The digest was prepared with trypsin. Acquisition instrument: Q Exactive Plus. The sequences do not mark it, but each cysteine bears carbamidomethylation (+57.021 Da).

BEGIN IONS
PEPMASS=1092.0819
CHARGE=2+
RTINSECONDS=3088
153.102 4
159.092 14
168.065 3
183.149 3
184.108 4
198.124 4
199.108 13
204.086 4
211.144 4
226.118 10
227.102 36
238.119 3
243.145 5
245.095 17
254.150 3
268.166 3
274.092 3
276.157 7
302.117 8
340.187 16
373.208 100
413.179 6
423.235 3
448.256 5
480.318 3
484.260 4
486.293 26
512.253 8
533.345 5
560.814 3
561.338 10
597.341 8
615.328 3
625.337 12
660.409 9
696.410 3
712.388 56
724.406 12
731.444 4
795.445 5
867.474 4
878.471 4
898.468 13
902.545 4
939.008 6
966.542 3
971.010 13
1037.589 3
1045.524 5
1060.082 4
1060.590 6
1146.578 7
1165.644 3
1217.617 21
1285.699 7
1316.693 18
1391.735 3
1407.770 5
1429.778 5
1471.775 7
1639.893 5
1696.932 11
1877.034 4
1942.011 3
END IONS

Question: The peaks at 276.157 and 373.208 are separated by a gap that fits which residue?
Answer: For a gap of 97.051, the match is proline (P), with residue mass 97.053.

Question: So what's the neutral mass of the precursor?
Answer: 2182.149 Da, the result of (m/z minus 1.00728) times 2.

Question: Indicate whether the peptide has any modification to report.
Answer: Yes, modified as follows: oxidation on M4.

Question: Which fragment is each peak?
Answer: y2+ = 276.157; y3+ = 373.208; y4+ = 486.293; y5+ = 615.328; y6+ = 712.388; y7+ = 898.468; y8+ = 1045.524; y9+ = 1146.578; y10+ = 1217.617; y11+ = 1316.693; y12+ = 1429.778; y14+ = 1639.893; y15+ = 1696.932; y17++ = 971.010; b2+ = 243.145; b8+ = 867.474; b9+ = 966.542; b10+ = 1037.589; b12+ = 1285.699; b13+ = 1471.775; y17-CH4SO++ = 939.008; b2-NH3+ = 226.118; b4-CH4SO+ = 423.235; b9-CH4SO+ = 902.545; b11-H2O++ = 560.814; b13-CH4SO+ = 1407.770; precursor-CH4SO++ = 1060.082; int. PL-CO = 183.149; int. PE-CO = 199.108; int. PL = 211.144; int. PE = 227.102; int. PM(ox) = 245.095; int. GPL = 268.166; int. PM(ox)G = 302.117; int. PEL = 340.187; int. WPE = 413.179; int. PM(ox)GPL = 512.253; int. PM(ox)GPLL = 625.337; W immonium = 159.092; precursor-CH4SO++ iso1 = 1060.590

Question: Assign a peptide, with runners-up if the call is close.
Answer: NKPM(ox)GPLLVATFWPELPEK [firm, 99%]